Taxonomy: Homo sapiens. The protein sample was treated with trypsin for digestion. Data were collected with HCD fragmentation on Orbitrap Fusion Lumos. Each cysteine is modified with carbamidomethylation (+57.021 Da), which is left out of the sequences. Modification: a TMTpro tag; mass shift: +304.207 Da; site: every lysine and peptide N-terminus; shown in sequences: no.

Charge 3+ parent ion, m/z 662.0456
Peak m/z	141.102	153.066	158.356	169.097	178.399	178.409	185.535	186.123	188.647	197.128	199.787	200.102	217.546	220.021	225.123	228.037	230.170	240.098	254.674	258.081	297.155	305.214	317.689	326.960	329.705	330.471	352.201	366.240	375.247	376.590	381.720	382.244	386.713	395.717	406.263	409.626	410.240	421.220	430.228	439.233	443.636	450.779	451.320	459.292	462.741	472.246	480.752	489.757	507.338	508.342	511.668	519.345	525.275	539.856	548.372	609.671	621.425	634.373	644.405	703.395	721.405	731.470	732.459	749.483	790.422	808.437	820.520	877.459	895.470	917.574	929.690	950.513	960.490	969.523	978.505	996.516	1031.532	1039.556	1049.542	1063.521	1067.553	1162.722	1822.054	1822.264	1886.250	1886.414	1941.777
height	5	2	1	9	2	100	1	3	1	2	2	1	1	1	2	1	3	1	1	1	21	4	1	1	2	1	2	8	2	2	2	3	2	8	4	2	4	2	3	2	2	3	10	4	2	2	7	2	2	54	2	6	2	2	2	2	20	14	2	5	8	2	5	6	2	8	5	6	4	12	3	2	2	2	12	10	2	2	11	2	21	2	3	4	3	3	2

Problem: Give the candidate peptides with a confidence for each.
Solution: TLDSSSTAPAQLGK [0.99]

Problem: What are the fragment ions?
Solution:
y1 +K: 451.320
y2 +G: 508.342
y2^2: 254.674
y3 +L: 621.425
y4 +Q: 749.483
y4^2: 375.247
y5 +A: 820.520
y6 +P: 917.574
y6^2: 459.292
b1 +T: 406.263
b2 +L: 519.345
b3 +D: 634.373
b4 +S: 721.405
b5 +S: 808.437
b6 +S: 895.470
b7 +T: 996.516
b8 +A: 1067.553
y4-H2O: 731.470
y4-NH3: 732.459
y6-NH3^2: 450.779
b4-H2O: 703.395
b5-H2O: 790.422
b6-H2O: 877.459
b7-H2O: 978.505
b8-H2O: 1049.542
a8: 1039.556
internal AP-CO: 141.102
internal AP: 169.097
internal AQ: 200.102
internal PAQ: 297.155
internal PAQL: 410.240
intact tag: 305.214

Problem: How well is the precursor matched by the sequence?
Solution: Expected m/z 662.0451; deviation +0.8 ppm.

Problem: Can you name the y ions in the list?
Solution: y1, y2, y3, y4, y5 and y6.

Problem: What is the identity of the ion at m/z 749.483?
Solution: Peak at m/z 749.483, assigned y4: the last 4 residues (QLGK), charge 1+.

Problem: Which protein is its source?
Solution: Signal recognition particle receptor subunit beta (SRPRB, Q9Y5M8), residues 214 to 227.